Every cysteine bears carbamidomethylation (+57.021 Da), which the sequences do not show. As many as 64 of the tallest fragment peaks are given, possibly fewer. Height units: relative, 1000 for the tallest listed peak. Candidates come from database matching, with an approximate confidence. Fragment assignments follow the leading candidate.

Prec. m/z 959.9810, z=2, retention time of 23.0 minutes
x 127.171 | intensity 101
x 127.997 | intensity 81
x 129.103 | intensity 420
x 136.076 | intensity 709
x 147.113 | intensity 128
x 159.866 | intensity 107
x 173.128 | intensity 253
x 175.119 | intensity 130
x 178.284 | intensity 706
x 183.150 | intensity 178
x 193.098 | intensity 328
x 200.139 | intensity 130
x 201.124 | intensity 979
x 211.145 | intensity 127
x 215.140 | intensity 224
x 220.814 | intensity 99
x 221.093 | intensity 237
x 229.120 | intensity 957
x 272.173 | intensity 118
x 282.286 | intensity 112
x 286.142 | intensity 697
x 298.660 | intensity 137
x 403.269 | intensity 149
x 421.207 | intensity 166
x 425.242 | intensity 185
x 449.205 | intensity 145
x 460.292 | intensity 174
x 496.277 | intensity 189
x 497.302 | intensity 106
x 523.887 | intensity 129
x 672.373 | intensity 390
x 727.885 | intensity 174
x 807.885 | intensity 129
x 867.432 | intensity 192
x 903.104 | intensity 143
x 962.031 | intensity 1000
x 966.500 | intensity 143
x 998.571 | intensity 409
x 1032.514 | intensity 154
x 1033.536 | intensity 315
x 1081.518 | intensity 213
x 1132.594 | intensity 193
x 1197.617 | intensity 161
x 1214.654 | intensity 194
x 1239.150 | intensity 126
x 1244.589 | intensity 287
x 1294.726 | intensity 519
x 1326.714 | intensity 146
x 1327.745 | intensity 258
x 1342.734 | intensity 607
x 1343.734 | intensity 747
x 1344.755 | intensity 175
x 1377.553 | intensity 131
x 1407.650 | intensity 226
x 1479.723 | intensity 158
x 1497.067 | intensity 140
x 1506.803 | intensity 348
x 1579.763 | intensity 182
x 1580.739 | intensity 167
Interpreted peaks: y1 +K = 147.113 | y3 +KQ = 403.269 | y8 = 1032.514 | b2 +DL = 229.120 | b3 +G = 286.142 | b4 +Y = 449.205 | y1-H2O = 129.103 | a2 = 201.124 | a4 = 421.207 | imm(Y) = 136.076
First choice: DLGYEPLVNWEEAKQK, 0.90
Modified residues: none
Molecular formula: C87H131N21O28
Theoretical neutral mass: 1917.9472 Da
Error: +0.1 ppm
Matched intensity: 28%
Protein match: 3 beta-hydroxysteroid dehydrogenase/Delta 5-->4-isomerase type 1 (Hsd3b1, P24815)
Protein's organism: Mus musculus
Residues the ladder does not order: D1-L2, E5-V8, N9-A13, K14-Q15

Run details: The origin of the sample is Mus musculus. The proteins were cleaved with trypsin. Fragmentation: HCD; instrument: LTQ Orbitrap Elite.